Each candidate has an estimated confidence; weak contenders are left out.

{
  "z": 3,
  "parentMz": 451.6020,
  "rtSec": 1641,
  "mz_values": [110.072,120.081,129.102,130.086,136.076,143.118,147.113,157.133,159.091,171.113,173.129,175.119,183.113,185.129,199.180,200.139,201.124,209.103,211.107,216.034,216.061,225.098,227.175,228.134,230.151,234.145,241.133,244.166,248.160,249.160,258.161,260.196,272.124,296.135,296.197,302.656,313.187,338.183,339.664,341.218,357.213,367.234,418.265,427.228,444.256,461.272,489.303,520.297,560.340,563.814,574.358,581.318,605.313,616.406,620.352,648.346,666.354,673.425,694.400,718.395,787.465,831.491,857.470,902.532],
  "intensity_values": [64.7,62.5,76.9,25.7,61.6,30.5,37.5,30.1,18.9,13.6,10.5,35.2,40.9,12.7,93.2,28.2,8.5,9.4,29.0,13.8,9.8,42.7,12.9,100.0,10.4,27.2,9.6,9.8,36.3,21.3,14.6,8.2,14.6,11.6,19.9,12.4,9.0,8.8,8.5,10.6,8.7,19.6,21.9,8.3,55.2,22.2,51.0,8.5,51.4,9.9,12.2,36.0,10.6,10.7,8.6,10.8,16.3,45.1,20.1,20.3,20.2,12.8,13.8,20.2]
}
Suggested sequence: LISHAGSLINLSK [99%]
Molecular formula: C60H105N17O18 | Mass error: +1.3 ppm | Explained intensity: 32% | Cleavages seen: 10 of 12 | Neutral mass: 1351.784 Da | Residues whose order the peaks leave open: G6-S7, N10-L11
Labelled peaks: 110.072: H immonium | 129.102: y1-H2O+ | 130.086: y1-NH3+ | 147.113: y1+ | 199.180: a2+ | 227.175: b2+ | 234.145: y2+ | 296.135: int SHA | 296.197: b3-H2O+ | 338.183: int ISH | 341.218: int LIN | 461.272: y4+ | 520.297: y10++ | 563.814: y11++ | 574.358: y5+ | 620.352: y12++ | 648.346: b7-H2O+ | 666.354: b7+ | 831.491: y8+ | 902.532: y9+

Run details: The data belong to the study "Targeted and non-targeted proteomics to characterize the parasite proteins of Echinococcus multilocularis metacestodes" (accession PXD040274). Origin (species): Echinococcus multilocularis. Proteins were proteolysed with trypsin. Peptide fragmentation: HCD.